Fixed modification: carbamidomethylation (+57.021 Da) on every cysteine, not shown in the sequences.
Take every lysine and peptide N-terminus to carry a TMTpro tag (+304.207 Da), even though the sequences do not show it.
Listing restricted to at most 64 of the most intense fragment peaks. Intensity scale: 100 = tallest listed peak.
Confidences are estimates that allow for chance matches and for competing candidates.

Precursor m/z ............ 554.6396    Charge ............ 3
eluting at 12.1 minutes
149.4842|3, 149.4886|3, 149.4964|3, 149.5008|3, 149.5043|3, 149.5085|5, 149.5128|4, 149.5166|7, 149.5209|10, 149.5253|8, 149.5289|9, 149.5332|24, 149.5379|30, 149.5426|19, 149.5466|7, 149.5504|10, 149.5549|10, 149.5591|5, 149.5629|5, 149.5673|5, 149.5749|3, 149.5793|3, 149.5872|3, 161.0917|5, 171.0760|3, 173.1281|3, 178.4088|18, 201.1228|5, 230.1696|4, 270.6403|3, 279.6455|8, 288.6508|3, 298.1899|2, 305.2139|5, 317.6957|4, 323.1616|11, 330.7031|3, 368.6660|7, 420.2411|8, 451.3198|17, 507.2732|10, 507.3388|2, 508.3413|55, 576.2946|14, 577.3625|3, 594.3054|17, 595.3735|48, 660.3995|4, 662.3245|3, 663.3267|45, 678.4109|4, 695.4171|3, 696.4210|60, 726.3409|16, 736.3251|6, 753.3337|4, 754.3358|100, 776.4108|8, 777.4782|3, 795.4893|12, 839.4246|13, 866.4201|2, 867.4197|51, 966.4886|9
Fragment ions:
  451.3198 y1 +K
  508.3413 y2 +G
  595.3735 y3 +S
  298.1899 y3^2
  696.4210 y4 +T
  795.4893 y5 +V
  420.2411 b1 +D
  507.2732 b2 +S
  594.3054 b3 +S
  754.3358 b4 +C
  867.4197 b5 +I
  966.4886 b6 +V
  577.3625 y3-H2O
  678.4109 y4-H2O
  777.4782 y5-H2O
  576.2946 b3-H2O
  736.3251 b4-H2O
  726.3409 a4
  839.4246 a5
  173.1281 int VT-CO
  201.1228 int VT
  305.2139 tag ion
Peptide call: DSSCIVTSGK
Match probability: 0.99
PTMs: only the fixed ones
Formula: C57[13C]14H122N14[15N]4O24S
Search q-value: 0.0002
Source protein: Echinoderm microtubule-associated protein-like 3 (EML3, Q32P44)
Residues: 417-426
Measured neutral mass: 1660.897 Da
Order not shown by the fragments: none

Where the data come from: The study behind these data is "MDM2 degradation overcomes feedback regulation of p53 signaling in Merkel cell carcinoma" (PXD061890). This sample is of Homo sapiens origin. The proteins had been digested by trypsin. The spectra come from Orbitrap Fusion Lumos, and fragmentation was by HCD.